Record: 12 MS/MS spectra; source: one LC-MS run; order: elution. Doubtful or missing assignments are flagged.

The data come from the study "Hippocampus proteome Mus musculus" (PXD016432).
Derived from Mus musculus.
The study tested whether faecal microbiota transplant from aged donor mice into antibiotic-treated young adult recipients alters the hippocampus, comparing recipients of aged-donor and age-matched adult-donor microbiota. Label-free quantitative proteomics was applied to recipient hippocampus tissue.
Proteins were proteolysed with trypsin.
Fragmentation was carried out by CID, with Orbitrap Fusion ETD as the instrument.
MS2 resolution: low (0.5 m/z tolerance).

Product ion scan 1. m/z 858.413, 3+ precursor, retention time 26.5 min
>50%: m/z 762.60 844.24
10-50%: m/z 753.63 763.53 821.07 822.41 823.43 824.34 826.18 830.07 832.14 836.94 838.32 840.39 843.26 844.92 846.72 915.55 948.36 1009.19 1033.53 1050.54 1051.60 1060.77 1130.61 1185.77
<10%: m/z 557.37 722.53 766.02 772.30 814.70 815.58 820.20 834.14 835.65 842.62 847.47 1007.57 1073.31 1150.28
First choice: [Carbamyl]-SEGHEEKPLPPAQSQTQEGGPAAGK
Probability: 0.35
Next best: nothing close
Measured neutral mass: 2572.217 Da
Peak labels:
557.37 y7
722.53 b13 2+
762.60 y16 2+
766.02 b14 2+
772.30 y23 3+
814.70 y9
821.07 b15-H2O 2+
822.41 b7-H2O
823.43 b7-NH3
830.07 b15 2+
840.39 b7
915.55 y10
1009.19 b18 2+
1033.53 b9-NH3
1050.54 b9
1051.60 b9 isotope
1060.77 y21 2+
1130.61 y12
1150.28 b22 2+
1185.77 b23 2+

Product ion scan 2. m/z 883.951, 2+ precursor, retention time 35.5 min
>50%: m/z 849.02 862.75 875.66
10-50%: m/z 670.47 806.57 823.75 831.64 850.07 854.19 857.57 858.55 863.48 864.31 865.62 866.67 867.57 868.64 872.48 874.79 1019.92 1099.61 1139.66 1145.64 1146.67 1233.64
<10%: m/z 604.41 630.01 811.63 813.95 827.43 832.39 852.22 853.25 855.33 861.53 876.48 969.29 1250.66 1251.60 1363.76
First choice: unidentified
Measured neutral mass: 1765.887 Da

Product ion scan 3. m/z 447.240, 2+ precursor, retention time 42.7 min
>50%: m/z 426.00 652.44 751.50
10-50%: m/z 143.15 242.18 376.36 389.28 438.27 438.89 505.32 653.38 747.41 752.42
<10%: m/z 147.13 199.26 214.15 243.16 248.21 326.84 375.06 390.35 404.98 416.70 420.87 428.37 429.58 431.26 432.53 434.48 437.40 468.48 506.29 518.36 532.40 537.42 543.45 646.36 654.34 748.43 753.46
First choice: [Carbamyl]-VVFEQTK
Probability: 0.85
Next best: nothing close
Backbone bonds with an ion: 6 of 6; Measured neutral mass: 892.465 Da
Peak labels:
143.15 b1
147.13 y1
214.15 a2
242.18 b2
248.21 y2
326.84 y5 2+
376.36 y3
389.28 b3
390.35 b3 isotope
438.27 p-H2O 2+
505.32 y4
506.29 y4 isotope
518.36 b4
646.36 b5
652.44 y5
653.38 y5 isotope
747.41 b6
748.43 b6 isotope
751.50 y6
752.42 y6 isotope

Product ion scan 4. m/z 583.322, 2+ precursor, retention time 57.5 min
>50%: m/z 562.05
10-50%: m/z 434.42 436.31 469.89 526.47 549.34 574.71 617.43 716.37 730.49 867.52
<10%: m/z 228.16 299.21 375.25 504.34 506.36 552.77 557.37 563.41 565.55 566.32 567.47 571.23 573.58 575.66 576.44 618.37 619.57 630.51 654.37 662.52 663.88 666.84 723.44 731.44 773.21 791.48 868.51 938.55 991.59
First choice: [Carbamyl]-ALAHLLEAER
Probability: 0.85
Next best: nothing close
Backbone bonds with an ion: 8 of 9; Measured neutral mass: 1164.629 Da
Peak labels:
228.16 b2
299.21 b3
375.25 y3
434.42 y7 2+
436.31 b4
469.89 y8 2+
504.34 y4
526.47 y9 2+
549.34 b5
574.71 p-H2O 2+
617.43 y5
618.37 y5 isotope
662.52 b6
730.49 y6
731.44 y6 isotope
791.48 b7
867.52 y7
868.51 y7 isotope
938.55 y8
991.59 b9

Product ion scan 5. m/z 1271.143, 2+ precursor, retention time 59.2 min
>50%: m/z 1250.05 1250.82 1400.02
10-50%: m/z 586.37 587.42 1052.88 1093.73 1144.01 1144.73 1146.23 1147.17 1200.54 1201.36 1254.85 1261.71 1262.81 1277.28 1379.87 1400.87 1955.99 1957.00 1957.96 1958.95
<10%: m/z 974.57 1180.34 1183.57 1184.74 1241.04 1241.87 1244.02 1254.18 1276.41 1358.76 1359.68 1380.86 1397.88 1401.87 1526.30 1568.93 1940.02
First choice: [Carbamyl]-VLTPTQVMNRPSSISWDGLDPGK
Probability: 0.35
Next best: nothing close
Measured neutral mass: 2540.271 Da
Peak labels:
586.37 y6
974.57 y9
1144.01 y21 2+
1183.57 b10
1200.54 y22 2+
1261.71 y12
1358.76 y13
1359.68 y13 isotope
1955.99 b17

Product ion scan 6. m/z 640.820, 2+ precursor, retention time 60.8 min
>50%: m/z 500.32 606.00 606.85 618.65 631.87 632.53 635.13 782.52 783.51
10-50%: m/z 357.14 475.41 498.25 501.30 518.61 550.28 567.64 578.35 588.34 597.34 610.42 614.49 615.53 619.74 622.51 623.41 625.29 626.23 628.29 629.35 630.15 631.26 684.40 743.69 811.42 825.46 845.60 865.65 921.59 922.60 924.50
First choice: unassigned
Measured neutral mass: 1279.625 Da

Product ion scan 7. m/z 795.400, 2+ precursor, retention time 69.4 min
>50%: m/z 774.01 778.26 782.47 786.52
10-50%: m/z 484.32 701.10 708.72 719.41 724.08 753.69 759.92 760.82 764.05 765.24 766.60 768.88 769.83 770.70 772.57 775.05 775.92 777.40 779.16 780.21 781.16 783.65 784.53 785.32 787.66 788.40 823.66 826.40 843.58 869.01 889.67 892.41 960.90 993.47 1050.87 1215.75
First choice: [Carbamyl]-QLQALTC[Carbamidomethyl]DLESLR
Probability: 0.35
Next best: nothing close
Measured neutral mass: 1588.785 Da
Peak labels:
484.32 b4
786.52 p-H2O 2+
892.41 y7
993.47 y8
1215.75 b10

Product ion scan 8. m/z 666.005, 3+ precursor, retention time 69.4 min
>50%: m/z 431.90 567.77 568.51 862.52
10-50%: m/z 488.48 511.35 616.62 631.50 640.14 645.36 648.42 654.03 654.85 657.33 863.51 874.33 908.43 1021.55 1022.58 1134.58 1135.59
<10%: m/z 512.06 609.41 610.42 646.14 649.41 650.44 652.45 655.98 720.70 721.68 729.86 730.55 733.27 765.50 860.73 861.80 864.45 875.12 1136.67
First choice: [Carbamidomethyl]-LAMQEFMILPVGAESFR
Probability: 0.25
Next best: LAM[Carbamidomethyl]QEFMILPVGAESFR [0.10]
Same sequence; the site is what is uncertain.
Measured neutral mass: 1994.993 Da
Peak labels (top candidate):
431.90 y8 2+
488.48 y9 2+
511.35 b8 2+
567.77 b9 2+
609.41 y5
616.62 b10 2+
648.42 y6-H2O
729.86 b13 2+
765.50 y7
862.52 y8
863.51 y8 isotope
908.43 b7
1021.55 b8
1022.58 b8 isotope
1134.58 b9
1135.59 b9 isotope

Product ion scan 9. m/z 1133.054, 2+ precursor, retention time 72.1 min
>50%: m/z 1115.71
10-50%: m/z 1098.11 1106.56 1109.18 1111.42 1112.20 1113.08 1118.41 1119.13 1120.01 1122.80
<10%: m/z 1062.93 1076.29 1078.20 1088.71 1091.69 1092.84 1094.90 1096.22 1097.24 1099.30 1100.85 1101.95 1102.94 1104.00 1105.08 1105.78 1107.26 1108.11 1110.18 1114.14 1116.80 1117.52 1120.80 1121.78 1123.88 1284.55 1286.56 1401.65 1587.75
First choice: [Carbamyl]-FGAVFLWDTGSSVGEITGHNK
Probability: 0.35
Next best: nothing close
Measured neutral mass: 2264.093 Da
Peak labels:
1286.56 y13
1401.65 y14
1587.75 y15

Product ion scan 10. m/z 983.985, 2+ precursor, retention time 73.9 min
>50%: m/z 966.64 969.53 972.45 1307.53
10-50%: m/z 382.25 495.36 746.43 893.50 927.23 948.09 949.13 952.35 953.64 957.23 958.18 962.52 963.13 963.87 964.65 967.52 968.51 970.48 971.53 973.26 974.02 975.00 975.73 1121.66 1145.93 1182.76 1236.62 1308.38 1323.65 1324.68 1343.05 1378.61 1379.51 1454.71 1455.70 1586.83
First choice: [Carbamyl]-AIATLMSDEVFHDIAYK
Probability: 0.55
Next best: nothing close
Measured neutral mass: 1965.955 Da
Peak labels:
382.25 b4-H2O
495.36 b5-H2O
746.43 y6
893.50 y7
927.23 y16 2+
975.00 p-H2O 2+
1121.66 y9
1236.62 y10
1323.65 y11
1324.68 y11 isotope
1454.71 y12
1586.83 b14

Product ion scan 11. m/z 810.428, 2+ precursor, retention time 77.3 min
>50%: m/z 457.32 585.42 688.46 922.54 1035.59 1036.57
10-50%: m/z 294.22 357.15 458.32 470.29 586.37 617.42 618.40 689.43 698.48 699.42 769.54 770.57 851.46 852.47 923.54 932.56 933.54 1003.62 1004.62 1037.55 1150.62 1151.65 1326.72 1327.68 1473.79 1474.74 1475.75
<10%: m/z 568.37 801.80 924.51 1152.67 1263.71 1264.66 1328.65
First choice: [Carbamyl]-ALEIFAYALQYFK
Probability: 0.90
Next best: nothing close
Backbone bonds with an ion: 10 of 12; Measured neutral mass: 1618.841 Da
Peak labels:
294.22 y2
357.15 b3
457.32 y3
458.32 y3 isotope
470.29 b4
568.37 y4-NH3
585.42 y4
586.37 y4 isotope
617.42 b5
618.40 b5 isotope
688.46 b6
689.43 b6 isotope
698.48 y5
699.42 y5 isotope
769.54 y6
770.57 y6 isotope
801.80 p-H2O 2+
851.46 b7
852.47 b7 isotope
922.54 b8
923.54 b8 isotope
932.56 y7
933.54 y7 isotope
1003.62 y8
1035.59 b9
1150.62 y9
1263.71 y10
1326.72 b11
1473.79 b12

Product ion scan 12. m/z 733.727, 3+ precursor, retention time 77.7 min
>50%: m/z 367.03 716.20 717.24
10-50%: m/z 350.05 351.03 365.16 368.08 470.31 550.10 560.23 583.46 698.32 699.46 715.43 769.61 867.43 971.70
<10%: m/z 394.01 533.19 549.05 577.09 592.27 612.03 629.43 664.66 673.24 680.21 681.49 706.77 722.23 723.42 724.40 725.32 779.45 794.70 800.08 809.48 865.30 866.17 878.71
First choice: [Carbamyl]-TLWTVLDAIDQMWLPVVR
Probability: 0.30
Next best: nothing close
Measured neutral mass: 2198.159 Da
Peak labels:
470.31 y4
583.46 y5
664.66 y11 2+
716.20 b12 2+
722.23 y12 2+
769.61 y6
800.08 b13-H2O 2+
878.71 y15 2+
971.70 y16 2+